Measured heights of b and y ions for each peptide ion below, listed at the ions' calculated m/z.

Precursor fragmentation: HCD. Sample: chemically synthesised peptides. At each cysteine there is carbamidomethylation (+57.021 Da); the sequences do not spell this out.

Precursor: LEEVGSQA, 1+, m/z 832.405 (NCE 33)
218.114|160 (y2)
243.134|840 (b2)
305.146|70 (y3)
362.167|110 (y4)
372.177|1000 (b3)
461.235|140 (y5)
471.245|150 (b4)
528.266|70 (b5)
590.278|30 (y6)
615.298|40 (b6)

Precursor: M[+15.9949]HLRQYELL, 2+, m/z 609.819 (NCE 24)
132.102|30 (y1)
245.186|140 (y2)
285.102|60 (b2)
374.229|20 (y3)
398.186|40 (b3)
423.208|50 (b6^2+)
487.729|860 (b7^2+)
536.301|10 (y8^2+)
544.271|1000 (b8^2+)
554.287|20 (b4)
682.345|30 (b5)
821.452|60 (y6)
845.409|50 (b6)
934.536|70 (y7)
974.451|230 (b7)
1087.535|40 (b8)

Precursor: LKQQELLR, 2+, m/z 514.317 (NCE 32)
175.119|140 (y1)
242.186|210 (b2)
288.203|70 (y2)
370.245|110 (b3)
393.727|20 (y6^2+)
401.287|90 (y3)
457.775|550 (y7^2+)
530.330|130 (y4)
658.388|350 (y5)
740.430|10 (b6)
786.447|1000 (y6)
914.542|40 (y7)

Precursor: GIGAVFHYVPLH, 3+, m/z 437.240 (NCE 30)
156.077|1000 (y1)
171.113|180 (b2)
228.134|210 (b3)
269.161|80 (y2)
366.214|530 (y3)
383.206|230 (y6^2+)
456.740|160 (y7^2+)
465.282|110 (y4)
506.274|60 (y8^2+)
541.793|30 (y9^2+)
570.303|360 (y10^2+)
628.345|130 (y5)
765.404|110 (y6)
912.473|60 (y7)

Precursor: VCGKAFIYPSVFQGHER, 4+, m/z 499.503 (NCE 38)
175.119|300 (y1)
221.114|30 (y3^2+)
249.625|20 (y4^2+)
260.106|180 (b2)
304.162|120 (y2)
313.654|20 (y5^2+)
317.128|20 (b3)
352.846|80 (y9^3+)
387.188|180 (y6^2+)
436.722|70 (y7^2+)
441.220|110 (y3)
445.223|50 (b4)
480.238|90 (y8^2+)
498.242|760 (y4)
516.260|90 (b5)
528.765|310 (y9^2+)
626.300|530 (y5)
663.328|210 (b6)
773.369|1000 (y6)
776.412|200 (b7)
872.437|340 (y7)
939.476|30 (b8)
959.469|530 (y8)
1056.522|230 (y9)
1219.585|20 (y10)

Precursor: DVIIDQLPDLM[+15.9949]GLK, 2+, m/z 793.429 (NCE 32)
147.113|50 (y1)
215.103|690 (b2)
260.197|20 (y2)
317.218|90 (y3)
328.187|660 (b3)
395.212|20 (y7^2+)
441.271|90 (b4)
464.254|70 (y4)
556.298|50 (b5)
577.338|140 (y5)
684.356|80 (b6)
692.365|40 (y6)
789.417|1000 (y7)
797.440|50 (b7)
902.502|210 (y8)
1030.560|100 (y9)
1145.587|380 (y10)
1258.671|200 (y11)
1371.755|20 (y12)

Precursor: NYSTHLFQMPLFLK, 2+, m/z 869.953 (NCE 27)
147.113|250 (y1)
260.197|360 (y2)
278.114|260 (b2)
365.146|50 (b3)
407.265|230 (y3)
561.755|160 (b9^2+)
603.252|240 (b5)
610.282|230 (b10^2+)
617.402|670 (y5)
637.360|400 (y10^2+)
666.824|220 (b11^2+)
687.884|210 (y11^2+)
716.336|410 (b6)
731.400|470 (y12^2+)
740.358|70 (b12^2+)
748.443|180 (y6)
812.931|180 (y13^2+)
863.405|170 (b7)
876.501|190 (y7)
991.463|320 (b8)
1023.570|1000 (y8)
1122.504|660 (b9)
1136.654|570 (y9)
1273.713|300 (y10)
1332.641|210 (b11)
1374.760|180 (y11)
1461.792|190 (y12)
1479.709|260 (b12)
1592.793|70 (b13)